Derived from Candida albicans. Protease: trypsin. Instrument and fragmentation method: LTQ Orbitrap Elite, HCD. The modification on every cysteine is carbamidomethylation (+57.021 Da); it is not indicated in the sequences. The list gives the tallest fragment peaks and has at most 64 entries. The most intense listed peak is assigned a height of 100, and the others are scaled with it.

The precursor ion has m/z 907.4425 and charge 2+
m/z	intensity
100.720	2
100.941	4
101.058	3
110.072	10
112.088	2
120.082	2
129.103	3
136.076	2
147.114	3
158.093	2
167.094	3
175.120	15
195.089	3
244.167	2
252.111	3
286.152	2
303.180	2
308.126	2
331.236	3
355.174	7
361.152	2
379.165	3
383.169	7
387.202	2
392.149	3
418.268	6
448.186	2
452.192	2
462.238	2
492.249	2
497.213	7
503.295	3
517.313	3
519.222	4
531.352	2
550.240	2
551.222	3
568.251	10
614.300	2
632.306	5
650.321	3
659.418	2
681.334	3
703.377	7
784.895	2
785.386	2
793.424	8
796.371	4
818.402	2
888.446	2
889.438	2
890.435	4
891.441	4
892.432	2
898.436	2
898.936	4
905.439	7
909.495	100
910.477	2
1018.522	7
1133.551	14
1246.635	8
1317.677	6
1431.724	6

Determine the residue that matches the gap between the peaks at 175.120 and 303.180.
That is a gap of 128.060, so it matches glutamine (Q) (residue mass 128.059).

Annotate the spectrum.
[(175.120, "y_1+"), (303.180, "y_2+"), (503.295, "y_4+"), (703.377, "y_6+"), (818.402, "y_7+"), (905.439, "y_8+"), (1018.522, "y_9+"), (1133.551, "y_10+"), (1246.635, "y_11+"), (1317.677, "y_12+"), (1431.724, "y_13+"), (784.895, "y_14++"), (383.169, "b_4+"), (497.213, "b_5+"), (568.251, "b_6+"), (681.334, "b_7+"), (796.371, "b_8+"), (158.093, "y_1-NH3+"), (286.152, "y_2-NH3+"), (550.240, "b_6-H2O+"), (551.222, "b_6-NH3+"), (891.441, "b_9-H2O+"), (355.174, "a_4+"), (898.436, "precursor-H2O++"), (898.936, "precursor-NH3++"), (167.094, "int. GH-CO"), (195.089, "int. GH"), (252.111, "int. HN"), (110.072, "imm H"), (112.088, "imm R-NH3")]

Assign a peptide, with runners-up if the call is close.
TSGHNAIDLSDAETVQR [confident]

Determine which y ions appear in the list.
y1, y2, y4, y6, y7, y8, y9, y10, y11, y12, y13 and y14.

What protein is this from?
Eukaryotic translation initiation factor 3 subunit A (RPG1A, Q59PL9), residues 253 to 269.

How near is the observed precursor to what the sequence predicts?
The calculated m/z comes out at 907.4374, for an error of +5.6 ppm.